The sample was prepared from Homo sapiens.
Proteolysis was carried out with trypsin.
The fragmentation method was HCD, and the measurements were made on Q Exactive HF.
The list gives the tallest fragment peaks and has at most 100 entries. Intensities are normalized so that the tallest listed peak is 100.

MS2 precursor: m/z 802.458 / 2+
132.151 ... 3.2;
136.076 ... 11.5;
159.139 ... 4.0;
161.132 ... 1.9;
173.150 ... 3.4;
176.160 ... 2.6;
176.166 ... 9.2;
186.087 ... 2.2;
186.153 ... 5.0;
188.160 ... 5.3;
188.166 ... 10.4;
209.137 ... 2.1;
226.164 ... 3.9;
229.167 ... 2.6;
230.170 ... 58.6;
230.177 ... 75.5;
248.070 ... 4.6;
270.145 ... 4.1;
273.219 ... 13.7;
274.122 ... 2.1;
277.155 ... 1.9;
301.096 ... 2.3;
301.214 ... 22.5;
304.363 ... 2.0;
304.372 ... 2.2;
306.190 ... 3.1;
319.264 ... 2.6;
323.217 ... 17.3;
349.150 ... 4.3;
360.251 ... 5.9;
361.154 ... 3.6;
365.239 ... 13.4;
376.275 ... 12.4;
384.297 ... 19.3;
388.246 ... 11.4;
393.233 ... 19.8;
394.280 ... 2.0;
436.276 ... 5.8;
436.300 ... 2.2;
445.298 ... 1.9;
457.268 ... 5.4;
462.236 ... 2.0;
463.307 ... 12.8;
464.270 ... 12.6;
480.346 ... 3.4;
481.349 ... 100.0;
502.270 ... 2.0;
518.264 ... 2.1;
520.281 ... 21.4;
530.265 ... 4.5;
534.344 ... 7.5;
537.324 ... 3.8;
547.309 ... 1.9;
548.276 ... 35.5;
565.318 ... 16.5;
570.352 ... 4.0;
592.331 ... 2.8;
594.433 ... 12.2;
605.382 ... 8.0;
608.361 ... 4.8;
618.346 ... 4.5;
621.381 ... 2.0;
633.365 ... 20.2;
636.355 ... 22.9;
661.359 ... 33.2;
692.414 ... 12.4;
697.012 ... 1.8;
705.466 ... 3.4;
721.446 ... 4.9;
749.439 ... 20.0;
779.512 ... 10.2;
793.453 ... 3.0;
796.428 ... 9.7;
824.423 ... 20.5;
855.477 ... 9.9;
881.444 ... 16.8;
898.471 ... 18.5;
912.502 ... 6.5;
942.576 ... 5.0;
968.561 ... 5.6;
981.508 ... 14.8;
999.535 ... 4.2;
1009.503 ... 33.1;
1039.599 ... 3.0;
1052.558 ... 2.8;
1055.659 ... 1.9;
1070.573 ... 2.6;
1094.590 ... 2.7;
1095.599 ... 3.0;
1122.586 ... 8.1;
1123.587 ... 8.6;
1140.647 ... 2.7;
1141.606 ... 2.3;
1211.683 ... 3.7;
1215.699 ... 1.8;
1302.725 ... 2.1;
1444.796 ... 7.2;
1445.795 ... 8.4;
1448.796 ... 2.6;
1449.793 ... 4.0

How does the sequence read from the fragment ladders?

The precursor m/z of 802.458 at charge 2+ translates to a neutral mass of 1602.901 Da.

y ions, from the C-terminus, starting at water plus a proton (19.018):
y1 376.275: +357.257 = K(+229.16)
y2 463.307: +87.032 = S
y3 534.344: +71.037 = A
y4 605.382: +71.038 = A
y5 692.414: +87.032 = S
y6 855.477: +163.063 = Y
y7 968.561: +113.084 = L/I
y8 1039.599: +71.038 = A
y9 1140.647: +101.048 = T
y10 1211.683: +71.036 = A
Gap from the last y ion to MH+: 392.23 = Y with the terminal +229.16

Beginning at a proton (1.007), read the b ions from the N-terminus:
b1 393.233: +392.226 = Y with the terminal +229.16
b2 464.270: +71.037 = A
b3 565.318: +101.048 = T
b4 636.355: +71.037 = A
b5 749.439: +113.084 = L/I
b6 912.502: +163.063 = Y
b7 999.535: +87.033 = S
b8 1070.573: +71.038 = A
b9 1141.606: +71.033 = A
From the final b ion to the full peptide (MH+, water subtracted): 444.29 = maybe K(+229.16) + S; order not shown

The peptide (tmt)-YATALYSAASK(tmt) is the match, with a theoretical mass of 1602.902 Da. Note that the steps do not separate L from I.

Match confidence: 0.99
Fragment assignments: 376.275 y1; 463.307 y2; 534.344 y3; 605.382 y4; 692.414 y5; 855.477 y6; 968.561 y7; 1039.599 y8; 1140.647 y9; 1211.683 y10; 393.233 b1; 464.270 b2; 565.318 b3; 636.355 b4; 749.439 b5; 912.502 b6; 999.535 b7; 1070.573 b8; 1141.606 b9; 445.298 y2-H2O; 547.309 b3-H2O; 618.346 b4-H2O; 1052.558 b8-H2O; 365.239 a1; 436.276 a2; 537.324 a3; 608.361 a4; 721.446 a5; 793.453 parent-H2O(2+); 136.076 Imm-Y; 230.170 tag ion